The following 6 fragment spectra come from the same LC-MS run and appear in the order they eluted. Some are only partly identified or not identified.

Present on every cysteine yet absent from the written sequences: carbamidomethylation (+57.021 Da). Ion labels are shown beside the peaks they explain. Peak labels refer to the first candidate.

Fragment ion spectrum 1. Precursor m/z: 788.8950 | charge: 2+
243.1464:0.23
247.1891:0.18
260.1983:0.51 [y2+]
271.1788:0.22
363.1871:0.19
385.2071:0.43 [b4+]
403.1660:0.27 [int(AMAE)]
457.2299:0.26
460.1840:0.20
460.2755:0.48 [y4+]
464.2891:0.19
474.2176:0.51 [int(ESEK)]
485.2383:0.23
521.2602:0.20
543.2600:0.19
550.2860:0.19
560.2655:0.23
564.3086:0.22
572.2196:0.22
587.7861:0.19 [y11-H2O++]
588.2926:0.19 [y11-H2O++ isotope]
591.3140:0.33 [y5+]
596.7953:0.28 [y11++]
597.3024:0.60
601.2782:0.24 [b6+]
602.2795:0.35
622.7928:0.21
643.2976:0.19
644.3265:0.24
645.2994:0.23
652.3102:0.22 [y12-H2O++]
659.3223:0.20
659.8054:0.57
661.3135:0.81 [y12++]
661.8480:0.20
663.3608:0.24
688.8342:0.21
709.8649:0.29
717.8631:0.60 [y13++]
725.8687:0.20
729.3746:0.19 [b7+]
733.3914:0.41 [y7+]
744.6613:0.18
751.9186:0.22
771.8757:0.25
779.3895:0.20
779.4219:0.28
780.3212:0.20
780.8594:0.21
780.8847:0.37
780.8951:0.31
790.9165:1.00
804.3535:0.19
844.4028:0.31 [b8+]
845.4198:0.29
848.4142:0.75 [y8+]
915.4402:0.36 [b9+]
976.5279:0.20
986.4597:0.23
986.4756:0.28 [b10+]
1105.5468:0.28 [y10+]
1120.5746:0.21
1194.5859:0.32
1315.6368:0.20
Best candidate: AAIESEKN[Deamidated]AAMAELK (0.99)
PTMs: deamidation on N8
Calculated monoisotopic mass: 1575.7814 Da
Cleavages seen: 11 of 14
Residues the ladder does not order: A12-E13, L14-K15

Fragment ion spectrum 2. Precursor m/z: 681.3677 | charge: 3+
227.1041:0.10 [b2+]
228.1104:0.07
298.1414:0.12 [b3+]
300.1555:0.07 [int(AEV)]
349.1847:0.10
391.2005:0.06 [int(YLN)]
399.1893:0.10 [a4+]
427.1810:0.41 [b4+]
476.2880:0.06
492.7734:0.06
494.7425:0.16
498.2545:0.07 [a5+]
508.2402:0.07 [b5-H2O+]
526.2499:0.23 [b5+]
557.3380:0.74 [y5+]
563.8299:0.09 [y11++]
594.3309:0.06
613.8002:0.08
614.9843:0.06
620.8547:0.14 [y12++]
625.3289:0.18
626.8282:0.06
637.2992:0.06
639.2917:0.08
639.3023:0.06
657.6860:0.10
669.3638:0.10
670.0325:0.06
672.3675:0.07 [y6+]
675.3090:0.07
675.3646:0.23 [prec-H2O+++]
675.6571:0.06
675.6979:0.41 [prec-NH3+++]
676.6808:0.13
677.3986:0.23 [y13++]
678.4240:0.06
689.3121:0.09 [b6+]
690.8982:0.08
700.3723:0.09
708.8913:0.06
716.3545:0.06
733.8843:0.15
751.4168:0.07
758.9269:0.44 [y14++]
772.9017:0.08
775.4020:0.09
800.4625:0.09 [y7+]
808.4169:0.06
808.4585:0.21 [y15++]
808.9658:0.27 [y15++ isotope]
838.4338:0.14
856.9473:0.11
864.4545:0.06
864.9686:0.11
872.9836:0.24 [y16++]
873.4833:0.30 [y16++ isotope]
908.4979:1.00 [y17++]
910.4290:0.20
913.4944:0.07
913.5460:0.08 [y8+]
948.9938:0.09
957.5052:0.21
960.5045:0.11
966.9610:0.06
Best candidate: [Delta:H(2)C(2)]-AEAEVYLNAAALKDPANKK (0.80) or anything else (0.20)

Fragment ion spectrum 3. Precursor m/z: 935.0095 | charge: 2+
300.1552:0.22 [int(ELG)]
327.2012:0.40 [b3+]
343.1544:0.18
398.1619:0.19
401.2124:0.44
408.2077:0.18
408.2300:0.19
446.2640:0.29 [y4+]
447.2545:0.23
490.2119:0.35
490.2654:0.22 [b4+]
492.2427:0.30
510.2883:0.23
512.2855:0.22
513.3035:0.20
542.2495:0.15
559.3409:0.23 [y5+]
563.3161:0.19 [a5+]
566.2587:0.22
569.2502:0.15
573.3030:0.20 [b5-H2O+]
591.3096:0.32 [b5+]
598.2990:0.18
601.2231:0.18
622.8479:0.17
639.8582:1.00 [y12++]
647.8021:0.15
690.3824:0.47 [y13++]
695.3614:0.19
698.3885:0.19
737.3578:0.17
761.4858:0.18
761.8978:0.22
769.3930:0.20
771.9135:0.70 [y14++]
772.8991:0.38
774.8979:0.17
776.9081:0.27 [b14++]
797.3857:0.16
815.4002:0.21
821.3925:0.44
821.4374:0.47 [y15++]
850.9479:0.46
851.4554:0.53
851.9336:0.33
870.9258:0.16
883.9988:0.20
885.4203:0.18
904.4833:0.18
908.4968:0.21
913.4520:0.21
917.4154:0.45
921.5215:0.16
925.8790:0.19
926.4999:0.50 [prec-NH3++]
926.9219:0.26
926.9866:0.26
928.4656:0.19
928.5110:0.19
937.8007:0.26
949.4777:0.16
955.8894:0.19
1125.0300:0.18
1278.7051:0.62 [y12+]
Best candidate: NLVYTPN[Deamidated]AHTVVIELGK (0.50) or anything else (0.50)

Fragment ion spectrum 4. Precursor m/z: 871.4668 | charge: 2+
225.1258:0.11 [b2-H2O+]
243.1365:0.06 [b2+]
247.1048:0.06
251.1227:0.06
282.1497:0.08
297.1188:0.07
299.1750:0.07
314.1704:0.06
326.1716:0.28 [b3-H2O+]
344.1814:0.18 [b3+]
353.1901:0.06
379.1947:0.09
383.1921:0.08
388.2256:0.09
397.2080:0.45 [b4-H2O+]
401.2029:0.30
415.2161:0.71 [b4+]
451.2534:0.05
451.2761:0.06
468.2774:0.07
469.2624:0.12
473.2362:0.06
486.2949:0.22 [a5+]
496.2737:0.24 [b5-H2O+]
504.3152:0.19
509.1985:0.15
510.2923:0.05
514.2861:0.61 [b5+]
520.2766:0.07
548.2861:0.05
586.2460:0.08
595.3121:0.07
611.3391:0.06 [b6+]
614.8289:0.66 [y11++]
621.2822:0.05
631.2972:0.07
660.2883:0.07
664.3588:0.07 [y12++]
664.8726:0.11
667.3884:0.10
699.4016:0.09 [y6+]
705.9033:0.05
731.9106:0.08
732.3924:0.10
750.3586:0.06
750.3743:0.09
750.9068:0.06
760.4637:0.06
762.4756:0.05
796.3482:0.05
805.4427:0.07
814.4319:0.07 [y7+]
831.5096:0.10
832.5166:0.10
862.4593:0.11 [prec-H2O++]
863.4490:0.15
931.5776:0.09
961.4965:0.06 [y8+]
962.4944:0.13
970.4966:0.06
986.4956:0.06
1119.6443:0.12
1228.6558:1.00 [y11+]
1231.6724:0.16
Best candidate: ELTAVPGIFDTPEKPK (0.99)
PTMs: none
Calculated monoisotopic mass: 1740.9298 Da
Cleavages seen: 8 of 15
Residues the ladder does not order: E1-L2, G7-I8, T11-K16

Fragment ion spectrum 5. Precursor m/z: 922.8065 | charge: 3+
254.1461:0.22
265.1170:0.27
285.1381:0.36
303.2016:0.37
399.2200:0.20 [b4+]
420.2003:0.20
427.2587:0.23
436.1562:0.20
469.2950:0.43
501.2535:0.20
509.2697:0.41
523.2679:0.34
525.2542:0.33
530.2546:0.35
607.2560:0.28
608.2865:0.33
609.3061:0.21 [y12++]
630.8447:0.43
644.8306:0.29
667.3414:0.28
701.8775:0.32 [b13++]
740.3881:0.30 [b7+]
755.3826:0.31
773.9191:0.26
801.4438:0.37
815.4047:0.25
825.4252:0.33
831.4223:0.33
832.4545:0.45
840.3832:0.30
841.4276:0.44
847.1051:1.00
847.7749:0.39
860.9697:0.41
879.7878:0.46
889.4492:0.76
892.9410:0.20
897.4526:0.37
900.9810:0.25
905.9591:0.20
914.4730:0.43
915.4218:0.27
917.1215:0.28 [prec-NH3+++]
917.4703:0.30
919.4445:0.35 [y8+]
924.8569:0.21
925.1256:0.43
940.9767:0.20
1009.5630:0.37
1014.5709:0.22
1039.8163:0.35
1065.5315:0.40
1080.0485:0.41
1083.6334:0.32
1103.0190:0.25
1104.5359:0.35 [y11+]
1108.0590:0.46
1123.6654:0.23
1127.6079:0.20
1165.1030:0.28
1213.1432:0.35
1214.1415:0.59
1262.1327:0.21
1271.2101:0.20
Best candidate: DVAISR[Deamidated]PFAPAYIFLGAGAENSNKEK (0.35) or anything else (0.65)

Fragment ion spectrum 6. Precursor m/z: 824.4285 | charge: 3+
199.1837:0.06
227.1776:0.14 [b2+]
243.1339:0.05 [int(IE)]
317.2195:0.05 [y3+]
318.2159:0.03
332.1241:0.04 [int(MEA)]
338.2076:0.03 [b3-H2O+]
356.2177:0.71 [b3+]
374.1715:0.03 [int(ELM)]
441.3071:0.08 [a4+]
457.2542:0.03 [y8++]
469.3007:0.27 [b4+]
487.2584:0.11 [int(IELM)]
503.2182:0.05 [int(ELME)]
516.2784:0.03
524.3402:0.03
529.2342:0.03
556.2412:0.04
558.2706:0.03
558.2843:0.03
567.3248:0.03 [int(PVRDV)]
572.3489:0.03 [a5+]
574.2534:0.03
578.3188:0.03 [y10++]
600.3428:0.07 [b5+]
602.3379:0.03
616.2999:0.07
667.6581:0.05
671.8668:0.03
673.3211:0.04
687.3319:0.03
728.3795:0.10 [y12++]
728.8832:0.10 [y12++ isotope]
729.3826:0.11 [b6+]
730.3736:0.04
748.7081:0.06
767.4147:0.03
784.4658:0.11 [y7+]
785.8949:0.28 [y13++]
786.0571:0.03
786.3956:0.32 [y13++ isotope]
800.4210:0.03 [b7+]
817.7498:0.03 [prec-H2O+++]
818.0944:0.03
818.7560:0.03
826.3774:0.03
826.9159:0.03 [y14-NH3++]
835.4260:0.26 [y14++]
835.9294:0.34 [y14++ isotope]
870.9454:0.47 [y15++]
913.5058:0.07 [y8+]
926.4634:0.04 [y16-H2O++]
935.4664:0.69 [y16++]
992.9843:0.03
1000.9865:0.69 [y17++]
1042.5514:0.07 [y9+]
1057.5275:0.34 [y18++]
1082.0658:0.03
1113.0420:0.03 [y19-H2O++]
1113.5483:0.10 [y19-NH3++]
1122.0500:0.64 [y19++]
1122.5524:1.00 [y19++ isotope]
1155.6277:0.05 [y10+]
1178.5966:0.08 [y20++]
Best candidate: IIELMEAVDNWIEEPVRDVAK picked at isotope +2 (0.90)
PTMs: none
Calculated monoisotopic mass: 2468.2621 Da
Cleavages seen: 14 of 20
Residues the ladder does not order: N10-W11, P15-D18, V19-K21

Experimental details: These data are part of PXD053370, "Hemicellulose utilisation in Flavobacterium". Taxon: Flavobacterium sp. F52. Whole-cell proteomics of Flavobacterium strains grown on xyloglucan versus glucose as sole carbon source to identify the machinery for xyloglucan utilisation. Triplicate cultures were compared by label-free quantification, revealing an induced polysaccharide utilisation locus (XyGUL). Sample details: strain: DSM2064 (UW101); material: whole cells; medium: minimal A medium with glucose. Protease: trypsin. For these measurements the instrument was Orbitrap Fusion.